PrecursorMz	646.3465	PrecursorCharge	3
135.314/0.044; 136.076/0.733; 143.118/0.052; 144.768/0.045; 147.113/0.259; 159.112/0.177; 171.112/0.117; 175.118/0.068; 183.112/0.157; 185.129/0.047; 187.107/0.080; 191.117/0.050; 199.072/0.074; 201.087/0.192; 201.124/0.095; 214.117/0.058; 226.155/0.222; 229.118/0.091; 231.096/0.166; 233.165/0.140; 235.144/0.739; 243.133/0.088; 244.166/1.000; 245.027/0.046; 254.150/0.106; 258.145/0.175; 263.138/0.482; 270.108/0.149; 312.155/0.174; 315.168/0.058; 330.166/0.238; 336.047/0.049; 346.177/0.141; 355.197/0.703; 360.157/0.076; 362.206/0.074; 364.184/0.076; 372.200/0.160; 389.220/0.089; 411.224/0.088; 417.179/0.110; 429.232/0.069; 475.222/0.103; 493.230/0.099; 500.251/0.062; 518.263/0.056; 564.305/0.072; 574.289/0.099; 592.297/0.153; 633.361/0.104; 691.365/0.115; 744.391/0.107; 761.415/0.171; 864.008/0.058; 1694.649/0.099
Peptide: VYVTEVVAESVQFLEPK
Conf.: confident
Next best: none close
Modifications: none
Molecular formula: C90H141N19O28
Monoisotopic mass: 1936.0193 Da
Matched intensity: 78%
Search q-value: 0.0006
Precursor neutral mass: 1936.018 Da
Annotation:
135.314/0.044 (?); 136.076/0.733 (Y immonium); 143.118/0.052 (internal-VA-CO); 144.768/0.045 (?); 147.113/0.259 (y1); 159.112/0.177 (?); 171.112/0.117 (internal-VA); 175.118/0.068 (?); 183.112/0.157 (internal-VT-H2O); 185.129/0.047 (?); 187.107/0.080 (y3²⁺); 191.117/0.050 (?); 199.072/0.074 (?); 201.087/0.192 (internal-AE); 201.124/0.095 (internal-VT); 214.117/0.058 (?); 226.155/0.222 (y2-H2O); 229.118/0.091 (internal-EV); 231.096/0.166 (internal-TE); 233.165/0.140 (?); 235.144/0.739 (a2); 243.133/0.088 (internal-LE); 244.166/1.000 (y2); 245.027/0.046 (?); 254.150/0.106 (?); 258.145/0.175 (?); 263.138/0.482 (b2); 270.108/0.149 (?); 312.155/0.174 (internal-VTE-H2O); 315.168/0.058 (internal-SVQ); 330.166/0.238 (internal-VTE); 336.047/0.049 (?); 346.177/0.141 (internal-YVT-H2O); 355.197/0.703 (y3-H2O); 360.157/0.076 (?); 362.206/0.074 (b3); 364.184/0.076 (internal-YVT); 372.200/0.160 (?); 389.220/0.089 (internal-QFL); 411.224/0.088 (?); 417.179/0.110 (?); 429.232/0.069 (internal-VTEV); 475.222/0.103 (?); 493.230/0.099 (internal-YVTE); 500.251/0.062 (?); 518.263/0.056 (internal-QFLE); 564.305/0.072 (a5); 574.289/0.099 (b5-H2O); 592.297/0.153 (b5); 633.361/0.104 (y5); 691.365/0.115 (b6); 744.391/0.107 (y6-NH3); 761.415/0.171 (y6); 864.008/0.058 (?); 1694.649/0.099 (?)

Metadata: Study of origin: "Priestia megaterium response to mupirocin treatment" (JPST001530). Sample: Priestia megaterium NBRC 15308 = ATCC 14581. Recorded for this sample: strain: NBRC 15308 (ATCC 14581). Enzymatic digestion was performed using trypsin. Source instrument: Q Exactive.